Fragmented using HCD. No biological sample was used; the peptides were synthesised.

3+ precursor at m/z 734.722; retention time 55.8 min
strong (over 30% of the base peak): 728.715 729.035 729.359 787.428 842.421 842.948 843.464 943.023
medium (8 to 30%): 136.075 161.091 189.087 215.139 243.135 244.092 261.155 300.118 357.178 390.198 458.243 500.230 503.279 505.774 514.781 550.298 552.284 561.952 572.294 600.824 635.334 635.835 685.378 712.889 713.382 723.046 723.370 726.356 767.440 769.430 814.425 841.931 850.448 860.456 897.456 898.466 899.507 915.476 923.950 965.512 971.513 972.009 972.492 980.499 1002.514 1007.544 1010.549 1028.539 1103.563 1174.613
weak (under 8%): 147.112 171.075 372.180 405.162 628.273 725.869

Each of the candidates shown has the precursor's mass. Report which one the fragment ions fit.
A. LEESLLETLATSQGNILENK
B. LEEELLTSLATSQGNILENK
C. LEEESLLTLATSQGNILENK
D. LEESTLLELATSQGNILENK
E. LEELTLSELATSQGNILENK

The answer is LEESLLETLATSQGNILENK, option A. Matching b and y ions: 18 for A, 15 for B, 16 for C, 15 for D and 15 for E.

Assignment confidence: almost certain, 99%
Labelled peaks:
147.112 → y1
161.091 → internal-TS-CO
171.075 → internal-TS-H2O
189.087 → internal-TS
215.139 → a2
243.135 → b2
244.092 → internal-EN
261.155 → y2
357.178 → internal-LEN
372.180 → b3
390.198 → y3
458.243 → y8^2
503.279 → y4
552.284 → y10^2
572.294 → b5
635.334 → y12-H2O^2
635.835 → y12-NH3^2
685.378 → b6
713.382 → y6-NH3
728.715 → parent-H2O^3
729.035 → parent-NH3^3
769.430 → y7-H2O
787.428 → y7
814.425 → b7
897.456 → b8-H2O
898.466 → y8-NH3
915.476 → b8
971.513 → y18-H2O^2
972.009 → y18-NH3^2
980.499 → y18^2
1002.514 → y9
1010.549 → b9-H2O
1028.539 → b9
1103.563 → y10
1174.613 → y11